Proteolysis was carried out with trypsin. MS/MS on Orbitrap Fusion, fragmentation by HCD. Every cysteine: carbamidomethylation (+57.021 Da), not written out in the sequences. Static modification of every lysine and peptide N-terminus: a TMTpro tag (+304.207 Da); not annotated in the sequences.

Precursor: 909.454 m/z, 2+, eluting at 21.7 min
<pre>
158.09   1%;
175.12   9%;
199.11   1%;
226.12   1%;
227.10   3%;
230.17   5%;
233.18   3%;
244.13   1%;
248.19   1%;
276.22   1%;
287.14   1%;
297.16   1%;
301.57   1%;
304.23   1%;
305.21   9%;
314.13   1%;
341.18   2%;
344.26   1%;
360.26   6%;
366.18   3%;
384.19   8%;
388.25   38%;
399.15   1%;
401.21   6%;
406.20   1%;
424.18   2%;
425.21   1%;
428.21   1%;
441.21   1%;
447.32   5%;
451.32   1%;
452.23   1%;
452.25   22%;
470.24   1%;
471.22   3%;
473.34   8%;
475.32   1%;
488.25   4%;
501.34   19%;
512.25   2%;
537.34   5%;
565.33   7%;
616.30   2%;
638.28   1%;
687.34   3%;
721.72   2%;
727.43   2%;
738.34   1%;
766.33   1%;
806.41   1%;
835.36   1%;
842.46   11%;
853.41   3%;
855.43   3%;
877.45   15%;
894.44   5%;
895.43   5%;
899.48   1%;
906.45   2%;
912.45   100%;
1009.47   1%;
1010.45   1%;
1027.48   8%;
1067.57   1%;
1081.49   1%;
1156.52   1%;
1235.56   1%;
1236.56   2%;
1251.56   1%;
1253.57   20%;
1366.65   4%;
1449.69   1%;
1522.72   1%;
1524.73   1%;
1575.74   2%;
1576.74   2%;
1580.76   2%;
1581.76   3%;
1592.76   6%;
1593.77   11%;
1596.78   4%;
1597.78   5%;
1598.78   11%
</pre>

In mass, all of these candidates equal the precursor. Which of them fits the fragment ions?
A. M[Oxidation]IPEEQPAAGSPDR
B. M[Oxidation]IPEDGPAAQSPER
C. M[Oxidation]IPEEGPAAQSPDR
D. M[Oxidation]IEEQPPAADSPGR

B fits best. For the b and y ions, the match counts are 7 for A, 14 for B, 7 for C and 5 for D.

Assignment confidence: confident
Peak identities: y9 (912.45), b1 (452.25), y12 (1253.57), b2-CH4SO (501.34), precursor-CH4SO++ (877.45), b5-CH4SO (842.46), cleaved tag (305.21), y1 (175.12), y10 (1027.48), y3-NH3 (384.19), b2 (565.33), y3 (401.21), a2 (537.34), y9-NH3 (895.43), y9-H2O (894.44), y13 (1366.65), y4 (488.25), int. PE (227.10), y4-NH3 (471.22), y6 (687.34), y8 (855.43), b5 (906.45), y5 (616.30), b4-CH4SO (727.43), y12-NH3 (1236.56), int. PEDG (399.15), b8-CH4SO (1067.57), int. GPA (226.12), y10-NH3 (1010.45), b6-CH4SO (899.48), y1-NH3 (158.09), int. PE-CO (199.11), y2-NH3 (287.14), int. SPE (314.13), y11 (1156.52), y12-H2O (1235.56), y4-H2O (470.24), y10-H2O (1009.47), int. GPAA (297.16)